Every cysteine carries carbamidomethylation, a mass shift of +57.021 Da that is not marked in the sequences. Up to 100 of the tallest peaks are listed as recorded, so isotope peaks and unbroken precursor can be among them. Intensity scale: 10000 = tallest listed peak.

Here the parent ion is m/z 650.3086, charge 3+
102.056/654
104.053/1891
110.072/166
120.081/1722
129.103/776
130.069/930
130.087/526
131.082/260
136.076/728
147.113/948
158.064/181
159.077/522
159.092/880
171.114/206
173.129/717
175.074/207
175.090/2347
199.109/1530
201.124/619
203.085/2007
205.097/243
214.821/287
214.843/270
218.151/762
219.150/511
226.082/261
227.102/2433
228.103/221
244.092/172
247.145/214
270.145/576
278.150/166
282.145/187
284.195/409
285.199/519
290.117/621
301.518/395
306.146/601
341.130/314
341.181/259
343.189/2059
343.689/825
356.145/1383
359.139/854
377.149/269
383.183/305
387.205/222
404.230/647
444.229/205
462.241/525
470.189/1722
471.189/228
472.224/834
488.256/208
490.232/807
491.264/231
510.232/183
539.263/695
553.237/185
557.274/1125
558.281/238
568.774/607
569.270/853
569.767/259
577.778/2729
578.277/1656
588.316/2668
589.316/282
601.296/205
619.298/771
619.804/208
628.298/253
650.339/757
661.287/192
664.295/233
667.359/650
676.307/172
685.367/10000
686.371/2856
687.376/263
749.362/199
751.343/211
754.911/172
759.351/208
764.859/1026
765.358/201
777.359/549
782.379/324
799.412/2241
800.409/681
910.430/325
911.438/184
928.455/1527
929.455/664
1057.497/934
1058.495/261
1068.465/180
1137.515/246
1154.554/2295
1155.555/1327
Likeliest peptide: MASSIFGTPEENPPSWAK
Chance of being right: 99%
Mods: none
Chemical formula: C87H129N21O28S
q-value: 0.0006
Stretches of unproven order: M1-A2, F6-G7
Annotation: 102.056 [E immonium]; 104.053 [M immonium]; 120.081 [F immonium]; 129.103 [y1-H2O+]; 130.087 [y1-NH3+]; 131.082 [internal AS-CO]; 147.113 [y1+]; 159.077 [internal AS]; 159.092 [W immonium]; 171.114 [internal TP-CO]; 175.074 [internal SS]; 175.090 [a2+]; 199.109 [internal TP]; 201.124 [y2-NH3+]; 203.085 [b2+]; 205.097 [internal FG]; 218.151 [y2+]; 226.082 [internal EN-H2O]; 227.102 [internal PE]; 244.092 [internal EN]; 282.145 [internal PPS]; 290.117 [b3+]; 306.146 [internal FGT]; 343.189 [y6++]; 343.689 [y6++ isotope]; 356.145 [internal PEE]; 359.139 [b4-H2O+]; 377.149 [b4+]; 387.205 [y3-NH3+]; 404.230 [y3+]; 462.241 [a5+]; 470.189 [internal PEEN]; 471.189 [internal PEEN isotope]; 472.224 [b5-H2O+]; 490.232 [b5+]; 491.264 [y4+]; 539.263 [internal PPSWA]; 568.774 [y10-H2O++]; 569.270 [y10-NH3++]; 569.767 [y10-NH3++ isotope]; 577.778 [y10++]; 578.277 [y10++ isotope]; 588.316 [y5+]; 589.316 [y5+ isotope]; 619.298 [b6-H2O+]; 628.298 [y11++]; 664.295 [internal PEENPP]; 667.359 [y6-H2O+]; 676.307 [b7-H2O+]; 685.367 [y6+]; 686.371 [y6+ isotope]; 687.376 [y6+ 2nd isotope]; 777.359 [b8-H2O+]; 782.379 [y7-NH3+]; 799.412 [y7+]; 800.409 [y7+ isotope]; 928.455 [y8+]; 929.455 [y8+ isotope]; 1057.497 [y9+]; 1058.495 [y9+ isotope]; 1137.515 [y10-NH3+]; 1154.554 [y10+]; 1155.555 [y10+ isotope]

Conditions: Sample details: organism: Gallus gallus; fraction: high-pH fraction 7. Proteolysis was carried out with trypsin. Acquisition: HCD on Q Exactive.